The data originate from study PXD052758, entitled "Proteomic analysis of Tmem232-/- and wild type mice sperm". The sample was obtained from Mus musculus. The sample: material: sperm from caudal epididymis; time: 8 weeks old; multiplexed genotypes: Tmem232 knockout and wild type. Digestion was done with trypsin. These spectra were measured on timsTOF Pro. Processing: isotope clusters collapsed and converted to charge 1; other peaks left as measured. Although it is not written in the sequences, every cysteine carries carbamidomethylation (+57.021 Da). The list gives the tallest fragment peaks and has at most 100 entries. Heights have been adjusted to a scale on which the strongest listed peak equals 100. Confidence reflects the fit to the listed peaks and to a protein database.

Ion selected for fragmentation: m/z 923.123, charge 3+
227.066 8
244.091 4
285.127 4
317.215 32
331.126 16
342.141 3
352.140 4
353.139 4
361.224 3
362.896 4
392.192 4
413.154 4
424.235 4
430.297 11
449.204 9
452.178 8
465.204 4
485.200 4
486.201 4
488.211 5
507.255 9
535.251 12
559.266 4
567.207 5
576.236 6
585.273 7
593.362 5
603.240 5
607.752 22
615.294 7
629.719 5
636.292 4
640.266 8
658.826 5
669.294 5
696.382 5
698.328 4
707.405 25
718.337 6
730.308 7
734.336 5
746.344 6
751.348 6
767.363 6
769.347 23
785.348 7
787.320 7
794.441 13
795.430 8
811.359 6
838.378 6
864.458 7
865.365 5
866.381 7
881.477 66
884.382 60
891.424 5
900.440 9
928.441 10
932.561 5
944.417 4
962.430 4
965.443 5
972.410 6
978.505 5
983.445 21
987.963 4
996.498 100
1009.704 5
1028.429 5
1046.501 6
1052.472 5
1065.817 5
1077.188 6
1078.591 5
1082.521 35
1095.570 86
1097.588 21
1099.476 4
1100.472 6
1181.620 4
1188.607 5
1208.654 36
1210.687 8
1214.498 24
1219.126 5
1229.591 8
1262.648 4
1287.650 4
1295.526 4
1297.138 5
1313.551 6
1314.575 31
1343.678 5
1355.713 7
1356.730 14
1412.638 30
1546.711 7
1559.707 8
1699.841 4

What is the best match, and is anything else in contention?
* DQSPGPGPEYADVVFLVDSSNYLGIK, near certain

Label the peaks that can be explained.
227.066 (b2-NH3), 244.091 (b2), 317.215 (y3), 331.126 (b3), 430.297 (y4), 449.204 (internal YADV), 452.178 (internal SSNY), 485.200 (b5), 535.251 (internal PGPGPE), 593.362 (y5), 707.405 (y6), 794.441 (y7), 864.458 (y8-NH3), 865.365 (b9), 881.477 (y8), 978.505 (y9-H2O), 996.498 (y9), 1028.429 (b10), 1095.570 (y10), 1099.476 (b11), 1208.654 (y11), 1214.498 (b12), 1219.126 (y23++), 1262.648 (y24++), 1313.551 (b13), 1355.713 (y12), 1412.638 (b14), 1559.707 (b15)